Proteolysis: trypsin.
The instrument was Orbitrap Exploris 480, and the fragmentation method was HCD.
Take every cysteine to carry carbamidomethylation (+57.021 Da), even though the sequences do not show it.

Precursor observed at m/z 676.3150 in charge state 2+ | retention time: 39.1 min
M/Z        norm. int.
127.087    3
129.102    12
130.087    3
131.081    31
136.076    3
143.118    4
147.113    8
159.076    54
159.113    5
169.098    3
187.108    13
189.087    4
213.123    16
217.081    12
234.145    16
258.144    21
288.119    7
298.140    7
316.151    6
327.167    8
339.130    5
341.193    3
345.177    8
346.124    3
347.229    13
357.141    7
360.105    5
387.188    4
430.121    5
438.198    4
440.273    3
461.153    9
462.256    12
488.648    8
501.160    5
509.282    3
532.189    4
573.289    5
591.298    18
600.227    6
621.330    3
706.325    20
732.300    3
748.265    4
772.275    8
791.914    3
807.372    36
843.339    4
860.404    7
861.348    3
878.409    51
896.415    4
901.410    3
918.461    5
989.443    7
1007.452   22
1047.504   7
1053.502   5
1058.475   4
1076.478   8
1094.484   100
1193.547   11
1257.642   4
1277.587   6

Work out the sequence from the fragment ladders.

Given a precursor m/z of 676.3150 and a charge of 2+, the neutral mass equals 1350.615 Da.

The y series goes from the C-terminus, and its starting value is water plus a proton (19.018):
y1 147.113: +128.095 = K
y2 234.145: +87.032 = S
y3 347.229: +113.084 = L/I
y4 462.256: +115.027 = D
y5 591.298: +129.042 = E
y6 706.325: +115.027 = D
y7 807.372: +101.047 = T
y8 878.409: +71.037 = A
y9 1007.452: +129.043 = E
y10 1094.484: +87.032 = S
y11 1193.547: +99.063 = V
What remains between the final y ion and the whole peptide (MH+)? 158.08 = a gap consistent with A + S, or G + T

We read the b series from the N-terminus, starting from a proton (1.007):
b2 159.076: +158.069 = a gap consistent with A + S, or G + T
b3 258.144: +99.068 = V
b4 345.177: +87.033 = S

These steps get as far as <gap 158.069>VSEATDEDLSK, leaving the gaps open. Leu and Ile weigh the same, so both are written L.

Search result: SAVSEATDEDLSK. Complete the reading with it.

158.069 Da is SA, whose residues add up to 158.069.
Peptide mass: 1350.615 Da (calculated).

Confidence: 0.99
Matched peaks: 129.102 -> y1-18, 130.087 -> y1-17, 131.081 -> a2, 147.113 -> y1, 159.076 -> b2, 159.113 -> int VS-28, 169.098 -> int VS-18, 187.108 -> int VS, 189.087 -> int SE-28, 217.081 -> int SE, 234.145 -> y2, 258.144 -> b3, 288.119 -> int SEA, 298.140 -> int VSE-18, 316.151 -> int VSE, 327.167 -> b4-18, 345.177 -> b4, 346.124 -> int TDE, 347.229 -> y3, 360.105 -> int DED, 387.188 -> int AVSE, 461.153 -> int TDED, 462.256 -> y4, 573.289 -> y5-18, 591.298 -> y5, 706.325 -> y6, 807.372 -> y7, 860.404 -> y8-18, 878.409 -> y8, 989.443 -> y9-18, 1007.452 -> y9, 1076.478 -> y10-18, 1094.484 -> y10, 1193.547 -> y11